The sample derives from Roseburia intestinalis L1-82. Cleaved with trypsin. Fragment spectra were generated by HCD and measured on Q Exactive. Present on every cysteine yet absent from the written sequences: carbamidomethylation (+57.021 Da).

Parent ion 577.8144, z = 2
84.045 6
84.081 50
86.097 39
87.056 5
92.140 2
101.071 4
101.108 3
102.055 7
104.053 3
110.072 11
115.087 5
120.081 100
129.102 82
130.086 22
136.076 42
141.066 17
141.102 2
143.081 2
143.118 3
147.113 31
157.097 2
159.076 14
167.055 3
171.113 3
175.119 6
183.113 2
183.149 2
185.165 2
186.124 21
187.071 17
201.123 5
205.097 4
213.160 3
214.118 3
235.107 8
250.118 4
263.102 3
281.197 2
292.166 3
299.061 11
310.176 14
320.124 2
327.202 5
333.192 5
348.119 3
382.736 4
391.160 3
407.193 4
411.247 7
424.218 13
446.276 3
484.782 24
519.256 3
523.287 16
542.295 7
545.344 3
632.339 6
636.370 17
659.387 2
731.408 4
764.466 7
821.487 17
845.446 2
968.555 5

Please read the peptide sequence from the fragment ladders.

Taking the precursor at m/z 577.8144 with its charge of 2+, we get a neutral mass of 1153.614 Da.

y ladder, read from the C-terminal end, beginning with water plus a proton (19.018):
y1 147.113: +128.095 = K
y2 310.176: +163.063 = Y
y3 424.218: +114.042 = N
y4 523.287: +99.069 = V
y5 636.370: +113.083 = L/I
y6 764.466: +128.096 = K
y7 821.487: +57.021 = G
y8 968.555: +147.068 = F
What is left from the last y ion to MH+: 186.07 = tentatively W, or A + D, or E + G, order unknown

In the b series, reading runs from the N-terminus and begins at a proton (1.007):
b ion 187.071: +186.064 = tentatively W, or A + D, or E + G, order unknown
b ion 391.160: +204.089 = tentatively F + G, order unknown
b ion 519.256: +128.096 = K
b ion 632.339: +113.083 = L/I
b ion 731.408: +99.069 = V
b ion 845.446: +114.038 = N
Between the last b ion and the whole peptide (MH+ - H2O): 291.16 = tentatively K + Y, order unknown

Sequence with mass gaps: <gap 186.064>FGKLVNYK. L stands for leucine or isoleucine, which have the same mass.

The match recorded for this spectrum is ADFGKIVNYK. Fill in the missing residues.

186.064 Da is AD, whose residues add up to 186.064.
Its calculated mass is 1153.613 Da, and the precursor gives 1153.614.

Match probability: 99%
Ion assignments:
m/z 84.081: imm K-NH3
m/z 86.097: imm L/I
m/z 87.056: imm N
m/z 101.108: imm K
m/z 120.081: imm F
m/z 129.102: y1-H2O
m/z 130.086: y1-NH3
m/z 136.076: imm Y
m/z 147.113: y1
m/z 159.076: a2
m/z 185.165: IV-CO internal
m/z 186.124: GK internal
m/z 187.071: b2
m/z 205.097: FG internal
m/z 213.160: IV internal
m/z 214.118: VN internal
m/z 235.107: DF-CO internal
m/z 263.102: DF internal
m/z 292.166: y2-H2O
m/z 310.176: y2
m/z 320.124: DFG internal
m/z 327.202: IVN internal
m/z 333.192: FGK internal
m/z 382.736: y6^2
m/z 391.160: b4
m/z 407.193: y3-NH3
m/z 411.247: y7^2
m/z 424.218: y3
m/z 446.276: FGKI internal
m/z 484.782: y8^2
m/z 519.256: b5
m/z 523.287: y4
m/z 542.295: y9^2
m/z 632.339: b6
m/z 636.370: y5
m/z 731.408: b7
m/z 764.466: y6
m/z 821.487: y7
m/z 845.446: b8
m/z 968.555: y8